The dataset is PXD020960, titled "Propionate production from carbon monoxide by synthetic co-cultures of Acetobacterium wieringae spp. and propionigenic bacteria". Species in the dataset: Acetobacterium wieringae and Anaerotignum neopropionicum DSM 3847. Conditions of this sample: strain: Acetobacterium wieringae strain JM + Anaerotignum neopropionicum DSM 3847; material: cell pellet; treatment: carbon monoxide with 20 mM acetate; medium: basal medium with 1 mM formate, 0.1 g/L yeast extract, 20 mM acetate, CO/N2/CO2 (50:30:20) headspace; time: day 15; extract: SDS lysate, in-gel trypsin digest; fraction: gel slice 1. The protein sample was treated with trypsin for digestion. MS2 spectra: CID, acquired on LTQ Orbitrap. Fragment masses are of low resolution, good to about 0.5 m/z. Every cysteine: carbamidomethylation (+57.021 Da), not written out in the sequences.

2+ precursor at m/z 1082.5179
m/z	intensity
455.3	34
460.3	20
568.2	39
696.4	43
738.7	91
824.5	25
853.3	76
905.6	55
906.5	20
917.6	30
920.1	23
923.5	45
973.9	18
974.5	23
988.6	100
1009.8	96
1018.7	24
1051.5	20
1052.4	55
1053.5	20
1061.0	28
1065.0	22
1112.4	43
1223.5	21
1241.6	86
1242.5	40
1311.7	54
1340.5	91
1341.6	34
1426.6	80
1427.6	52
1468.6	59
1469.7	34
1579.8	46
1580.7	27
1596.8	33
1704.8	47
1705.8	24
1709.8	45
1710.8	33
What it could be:
  TSHEIQKVECVDYDELAK 99%
Modifications: only the fixed ones | Intensity explained: 77% | Backbone bonds with an ion: 13 of 17 | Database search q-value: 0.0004 | Source protein: Pyruvate:ferredoxin oxidoreductase (nifJ_3, A0A136WEC6) | Position in protein: 176-193 | Protein's organism: Anaerotignum neopropionicum
Ions assigned: y16(2+) at 988.6 | y11 at 1340.5 | y10 at 1241.6 | b12 at 1426.6 | y7 at 853.3 | y12 at 1468.6 | b9 at 1052.4 | b8-H2O at 905.6 | b11 at 1311.7 | b12 isotope at 1427.6 | b14 at 1704.8 | y14 at 1709.8 | b8 at 923.5 | y9 at 1112.4 | b6 at 696.4 | y10 isotope at 1242.5 | b5 at 568.2 | y11 isotope at 1341.6 | b4 at 455.3 | y12 isotope at 1469.7 | y13 at 1596.8 | y14 isotope at 1710.8 | b15(2+) at 917.6 | b7 at 824.5 | b14 isotope at 1705.8 | y15(2+) at 920.1 | y10-H2O at 1223.5 | b9 isotope at 1053.5 | y4 at 460.3 | b16(2+) at 973.9